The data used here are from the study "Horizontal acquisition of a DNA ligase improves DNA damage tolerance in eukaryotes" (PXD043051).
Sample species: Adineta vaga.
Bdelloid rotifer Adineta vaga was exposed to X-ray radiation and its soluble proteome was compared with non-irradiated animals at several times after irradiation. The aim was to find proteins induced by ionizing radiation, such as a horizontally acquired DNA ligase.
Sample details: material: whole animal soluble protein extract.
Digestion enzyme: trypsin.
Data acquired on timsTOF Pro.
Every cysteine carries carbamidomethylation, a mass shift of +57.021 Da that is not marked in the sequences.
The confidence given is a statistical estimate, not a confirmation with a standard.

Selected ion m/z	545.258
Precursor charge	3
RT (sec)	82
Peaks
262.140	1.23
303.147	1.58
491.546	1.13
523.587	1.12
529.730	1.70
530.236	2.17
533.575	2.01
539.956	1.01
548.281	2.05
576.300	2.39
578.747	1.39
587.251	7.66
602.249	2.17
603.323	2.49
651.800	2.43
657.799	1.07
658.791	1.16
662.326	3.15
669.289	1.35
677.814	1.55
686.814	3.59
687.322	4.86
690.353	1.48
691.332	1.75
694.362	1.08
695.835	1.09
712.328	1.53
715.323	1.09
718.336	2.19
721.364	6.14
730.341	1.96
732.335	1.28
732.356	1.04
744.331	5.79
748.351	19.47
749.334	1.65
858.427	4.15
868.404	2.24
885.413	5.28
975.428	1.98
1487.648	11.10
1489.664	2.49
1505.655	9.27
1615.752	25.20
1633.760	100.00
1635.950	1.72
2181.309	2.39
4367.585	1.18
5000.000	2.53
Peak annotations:
* 262.140 = y2
* 303.147 = b2-17
* 529.730 = b9^2
* 530.236 = b9^2 M+1
* 548.281 = b4
* 576.300 = y5
* 587.251 = b10^2
* 657.799 = y12^2
* 662.326 = b5
* 677.814 = b12-18^2
* 686.814 = b12^2
* 687.322 = b12^2 M+1
* 691.332 = y6
* 730.341 = y7-18
* 732.335 = b6-17
* 744.331 = b13^2
* 748.351 = y7
* 868.404 = b7-18
* 885.413 = y8
* 1487.648 = b13
* 1633.760 = precursor
Possible identities:
1. YRVENSHGDDKADK: 99%
Calculated mass: 1632.7492 Da
Bonds covered: 10 of 13
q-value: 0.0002
Order not fixed by the main ion series: Y1-R2, V3-E4, K11-A12